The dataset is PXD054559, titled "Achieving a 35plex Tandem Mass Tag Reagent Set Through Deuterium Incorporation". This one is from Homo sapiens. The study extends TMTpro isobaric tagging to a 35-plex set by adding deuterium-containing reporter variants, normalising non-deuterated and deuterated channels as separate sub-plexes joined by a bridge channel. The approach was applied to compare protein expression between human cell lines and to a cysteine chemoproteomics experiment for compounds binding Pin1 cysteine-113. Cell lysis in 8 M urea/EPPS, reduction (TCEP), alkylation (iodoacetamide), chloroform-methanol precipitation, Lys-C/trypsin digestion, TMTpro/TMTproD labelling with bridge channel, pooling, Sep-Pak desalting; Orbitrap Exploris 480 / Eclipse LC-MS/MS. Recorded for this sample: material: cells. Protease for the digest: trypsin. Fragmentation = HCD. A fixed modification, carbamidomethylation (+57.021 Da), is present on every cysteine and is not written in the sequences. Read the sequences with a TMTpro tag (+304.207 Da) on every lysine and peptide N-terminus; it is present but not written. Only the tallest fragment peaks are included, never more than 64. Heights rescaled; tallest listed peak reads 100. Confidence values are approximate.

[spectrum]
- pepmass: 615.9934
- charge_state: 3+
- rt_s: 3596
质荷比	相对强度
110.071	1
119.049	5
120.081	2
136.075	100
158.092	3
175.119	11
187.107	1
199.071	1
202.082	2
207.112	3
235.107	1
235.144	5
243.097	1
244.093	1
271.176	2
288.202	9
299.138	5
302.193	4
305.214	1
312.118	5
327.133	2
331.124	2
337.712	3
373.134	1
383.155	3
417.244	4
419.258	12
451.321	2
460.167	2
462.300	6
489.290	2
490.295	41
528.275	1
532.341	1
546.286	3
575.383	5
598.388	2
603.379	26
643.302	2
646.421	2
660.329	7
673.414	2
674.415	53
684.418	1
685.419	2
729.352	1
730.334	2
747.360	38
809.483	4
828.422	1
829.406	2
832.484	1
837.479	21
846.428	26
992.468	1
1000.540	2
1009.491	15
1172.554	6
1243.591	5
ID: NAIAYYVSNEELR (0.99)
Modifications: only the fixed ones
Molecular formula: C76[13C]7H129N19[15N]2O26
Calculated mass: 1844.9593 Da
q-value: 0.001
Source protein: Elongation factor 1-gamma (EEF1G, P26641)
Neutral mass: 1844.958 Da
Fragment ions:
- imm(Y), 136.075
- y1-NH3, 158.092
- y1, 175.119
- internal VS, 187.107
- internal SN, 202.082
- internal AY-CO, 207.112
- internal AY, 235.107
- internal NE, 244.093
- y2-NH3, 271.176
- y2, 288.202
- internal YY-CO, 299.138
- intact tag, 305.214
- internal YY, 327.133
- internal SNE, 331.124
- internal NEE, 373.134
- y3, 417.244
- b1, 419.258
- internal SNEE, 460.167
- a2, 462.300
- b2, 490.295
- y4-H2O, 528.275
- y4, 546.286
- a3, 575.383
- b3, 603.379
- y5-NH3, 643.302
- a4, 646.421
- y5, 660.329
- b4, 674.415
- y6-H2O, 729.352
- y6-NH3, 730.334
- y6, 747.360
- a5, 809.483
- y7-H2O, 828.422
- y7-NH3, 829.406
- b5, 837.479
- y7, 846.428
- y8-NH3, 992.468
- b6, 1000.540
- y8, 1009.491
- y9, 1172.554
- y10, 1243.591